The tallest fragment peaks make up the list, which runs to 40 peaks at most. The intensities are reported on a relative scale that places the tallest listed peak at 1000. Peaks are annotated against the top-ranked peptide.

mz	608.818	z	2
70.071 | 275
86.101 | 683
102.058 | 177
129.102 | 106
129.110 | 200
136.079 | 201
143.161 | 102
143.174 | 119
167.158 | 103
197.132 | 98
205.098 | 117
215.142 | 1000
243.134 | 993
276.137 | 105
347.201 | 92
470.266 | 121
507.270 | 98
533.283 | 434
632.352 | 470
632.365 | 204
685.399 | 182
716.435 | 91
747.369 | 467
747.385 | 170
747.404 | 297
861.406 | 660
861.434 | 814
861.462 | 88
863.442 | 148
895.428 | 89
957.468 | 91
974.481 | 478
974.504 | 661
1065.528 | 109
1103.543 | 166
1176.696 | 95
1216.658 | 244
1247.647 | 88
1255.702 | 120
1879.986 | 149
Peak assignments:
* 215.14 = a2
* 243.13 = b2
* 861.43 = y7
* 974.50 = y8
* 632.35 = y5
* 533.28 = y4
* 747.39 = y6
* 1103.54 = y9
* 470.27 = b4
* 205.10 = y1
* 276.14 = y2
* 957.47 = y8-NH3
Peptide call: LEINDVTRAW (very strong)
Modified residues: none; Theoretical neutral mass: 1215.6248 Da; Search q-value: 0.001; Source protein: Stomatin-like protein 1 (STOML1, Q9UBI4); Observed mass: 1215.621 Da

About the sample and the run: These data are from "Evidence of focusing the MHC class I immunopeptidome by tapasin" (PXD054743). Material from Homo sapiens was analysed. Non-denaturing cell lysis, MHC class I immunoaffinity purification with pan-HLA class I antibody W6/32, acid elution of peptides, fractionation into 9 peptide pools per line; DDA on a SCIEX TripleTOF 5600+. Recorded for this sample: strain: LCL 721.220; material: B-lymphoblast cell line; genotype: HLA-B*44:05 with tapasin; extract: MHC class I immunoaffinity purified peptides, acid eluted; fraction: 2. The peptides were not produced by a protease digestion step. The measurements were made on TripleTOF 5600.